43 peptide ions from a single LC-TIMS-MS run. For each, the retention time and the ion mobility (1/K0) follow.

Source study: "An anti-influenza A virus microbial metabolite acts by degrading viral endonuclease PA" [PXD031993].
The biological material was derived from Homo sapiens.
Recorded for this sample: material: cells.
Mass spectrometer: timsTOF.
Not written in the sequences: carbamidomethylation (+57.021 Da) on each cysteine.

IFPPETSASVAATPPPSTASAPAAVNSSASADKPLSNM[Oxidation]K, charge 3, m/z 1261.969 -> 1/K0 1.201, RT 45.2 min
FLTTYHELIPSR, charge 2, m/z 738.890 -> 1/K0 1.041, RT 45.0 min
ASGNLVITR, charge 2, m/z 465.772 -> 1/K0 0.810, RT 19.8 min
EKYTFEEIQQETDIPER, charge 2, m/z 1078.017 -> 1/K0 1.199, RT 44.7 min
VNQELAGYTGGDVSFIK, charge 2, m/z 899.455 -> 1/K0 1.124, RT 53.3 min
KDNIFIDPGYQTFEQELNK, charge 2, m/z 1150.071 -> 1/K0 1.279, RT 63.6 min
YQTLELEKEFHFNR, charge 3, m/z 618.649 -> 1/K0 0.900, RT 48.0 min
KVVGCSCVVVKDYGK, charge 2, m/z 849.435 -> 1/K0 1.082, RT 15.0 min
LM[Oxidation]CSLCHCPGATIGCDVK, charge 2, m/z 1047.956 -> 1/K0 1.204, RT 27.8 min
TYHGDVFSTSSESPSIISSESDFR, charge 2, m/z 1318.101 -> 1/K0 1.348, RT 51.2 min
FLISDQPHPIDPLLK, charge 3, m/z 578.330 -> 1/K0 0.925, RT 60.0 min
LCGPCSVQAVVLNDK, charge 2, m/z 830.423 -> 1/K0 1.099, RT 45.6 min
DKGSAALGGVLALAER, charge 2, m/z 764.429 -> 1/K0 1.053, RT 59.0 min
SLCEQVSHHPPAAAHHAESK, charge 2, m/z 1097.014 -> 1/K0 1.221, RT 7.2 min
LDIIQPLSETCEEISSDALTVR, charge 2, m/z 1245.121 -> 1/K0 1.340, RT 79.8 min
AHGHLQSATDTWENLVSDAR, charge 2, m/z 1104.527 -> 1/K0 1.267, RT 45.6 min
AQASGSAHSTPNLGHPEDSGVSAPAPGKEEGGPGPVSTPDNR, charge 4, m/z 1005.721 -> 1/K0 1.182, RT 24.2 min
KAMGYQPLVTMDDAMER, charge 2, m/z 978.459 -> 1/K0 1.174, RT 48.4 min
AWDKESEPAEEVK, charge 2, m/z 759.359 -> 1/K0 1.029, RT 15.2 min
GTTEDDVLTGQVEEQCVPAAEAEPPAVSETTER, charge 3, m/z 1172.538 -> 1/K0 1.079, RT 52.2 min
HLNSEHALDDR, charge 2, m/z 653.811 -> 1/K0 0.960, RT 7.3 min
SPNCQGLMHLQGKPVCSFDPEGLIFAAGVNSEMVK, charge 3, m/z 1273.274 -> 1/K0 1.202, RT 76.7 min
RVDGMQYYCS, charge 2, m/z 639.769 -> 1/K0 0.918, RT 23.6 min
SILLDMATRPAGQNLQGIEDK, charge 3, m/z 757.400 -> 1/K0 0.915, RT 56.5 min
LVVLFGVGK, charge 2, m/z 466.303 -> 1/K0 0.810, RT 60.0 min
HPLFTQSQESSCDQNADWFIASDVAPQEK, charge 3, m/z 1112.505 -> 1/K0 1.079, RT 60.2 min
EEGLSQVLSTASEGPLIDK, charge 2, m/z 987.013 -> 1/K0 1.190, RT 67.1 min
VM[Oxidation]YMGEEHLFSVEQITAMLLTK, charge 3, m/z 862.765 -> 1/K0 0.965, RT 86.8 min
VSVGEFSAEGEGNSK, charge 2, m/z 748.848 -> 1/K0 0.997, RT 27.2 min
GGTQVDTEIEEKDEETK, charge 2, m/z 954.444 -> 1/K0 1.190, RT 14.7 min
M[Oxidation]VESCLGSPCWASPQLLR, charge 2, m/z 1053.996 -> 1/K0 1.197, RT 62.3 min
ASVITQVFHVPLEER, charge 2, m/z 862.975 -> 1/K0 1.179, RT 63.5 min
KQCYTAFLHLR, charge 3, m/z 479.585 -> 1/K0 0.802, RT 36.2 min
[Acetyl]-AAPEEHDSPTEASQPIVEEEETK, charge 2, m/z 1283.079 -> 1/K0 1.315, RT 33.9 min
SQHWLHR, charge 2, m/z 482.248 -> 1/K0 0.832, RT 7.7 min
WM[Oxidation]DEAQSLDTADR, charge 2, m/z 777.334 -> 1/K0 1.027, RT 33.2 min
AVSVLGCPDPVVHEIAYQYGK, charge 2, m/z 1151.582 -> 1/K0 1.262, RT 57.9 min
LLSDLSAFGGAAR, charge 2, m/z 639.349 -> 1/K0 0.935, RT 53.5 min
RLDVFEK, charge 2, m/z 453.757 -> 1/K0 0.857, RT 21.3 min
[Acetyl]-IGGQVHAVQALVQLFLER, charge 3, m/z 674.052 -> 1/K0 0.867, RT 79.4 min
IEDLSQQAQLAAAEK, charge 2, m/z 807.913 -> 1/K0 1.055, RT 35.3 min
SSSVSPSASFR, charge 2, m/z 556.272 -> 1/K0 0.865, RT 17.2 min
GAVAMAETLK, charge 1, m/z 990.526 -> 1/K0 1.200, RT 27.3 min